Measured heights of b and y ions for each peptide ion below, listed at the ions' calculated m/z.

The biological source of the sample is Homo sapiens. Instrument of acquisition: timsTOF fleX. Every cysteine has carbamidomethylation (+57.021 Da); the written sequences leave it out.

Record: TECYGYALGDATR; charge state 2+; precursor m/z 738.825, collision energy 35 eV
554.192 23 b4
866.437 74 y8
923.458 100 y9
958.398 40 b8
1086.521 19 y10

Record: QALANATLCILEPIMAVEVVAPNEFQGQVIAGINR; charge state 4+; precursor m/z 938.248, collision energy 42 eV
783.436 80 b8
856.958 78 y16²⁺
906.492 78 y17²⁺
927.537 24 y9
943.467 36 b9
971.013 38 y18²⁺
1020.547 96 y19²⁺
1055.596 56 y10
1056.551 100 b10
1178.128 84 y22²⁺
1226.655 45 y23²⁺

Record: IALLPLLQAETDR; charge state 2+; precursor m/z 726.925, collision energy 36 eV
832.416 25 y7
933.613 23 b9
945.500 11 y8
1042.553 100 y9
1155.637 43 y10

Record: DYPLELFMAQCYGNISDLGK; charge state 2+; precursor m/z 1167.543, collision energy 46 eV
376.150 36 b3
489.234 69 b4
618.277 15 b5
746.404 15 y7
878.429 100 b7
966.489 58 y9
1009.470 39 b8
1080.507 80 b9
1126.520 66 y10
1254.578 31 y11
1325.615 78 y12

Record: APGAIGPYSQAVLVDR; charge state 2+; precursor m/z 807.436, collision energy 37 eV
887.495 17 y8
942.468 70 b10
1050.558 21 y9
1112.573 79 b12
1147.611 100 y10
1204.632 36 y11

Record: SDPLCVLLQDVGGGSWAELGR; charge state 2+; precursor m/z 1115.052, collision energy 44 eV
785.386 14 b7
875.437 72 y8
898.470 15 b8
932.458 76 y9
989.480 68 y10
1026.529 100 b9
1088.548 67 y11
1141.556 67 b10
1203.575 39 y12

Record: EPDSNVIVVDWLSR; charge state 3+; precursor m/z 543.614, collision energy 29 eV
755.357 100 b7
775.410 19 y6
854.425 44 b8
874.478 81 y7
987.562 75 y8
1068.521 100 b10

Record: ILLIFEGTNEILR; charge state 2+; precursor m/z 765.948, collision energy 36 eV
644.373 27 y5
802.442 12 y7
887.524 14 b8
931.484 76 y8
1001.567 56 b9
1078.553 100 y9
1130.609 12 b10
1191.637 52 y10

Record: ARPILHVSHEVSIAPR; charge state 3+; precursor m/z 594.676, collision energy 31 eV
771.436 60 y7
874.526 53 b8
908.495 58 y8
995.527 100 y9
1094.595 77 y10

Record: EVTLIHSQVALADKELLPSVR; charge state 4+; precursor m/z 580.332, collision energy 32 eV
684.440 91 y6
780.425 47 b7
813.465 96 y15²⁺
813.483 100 y7
881.994 19 y16²⁺
938.536 46 y17²⁺
941.578 88 y8
1056.605 81 y9
1078.589 77 b10
1127.642 18 y10

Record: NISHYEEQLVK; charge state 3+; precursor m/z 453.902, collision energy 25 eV
615.289 27 b5
745.409 95 y6
873.374 16 b7
908.472 100 y7
1001.432 15 b8

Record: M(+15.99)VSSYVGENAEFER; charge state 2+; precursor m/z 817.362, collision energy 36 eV
683.307 16 b6
869.371 18 b8
894.395 34 y7
951.417 44 y8
983.414 60 b9
1050.485 66 y9
1054.451 95 b10
1183.494 35 b11
1213.548 92 y10
1300.580 100 y11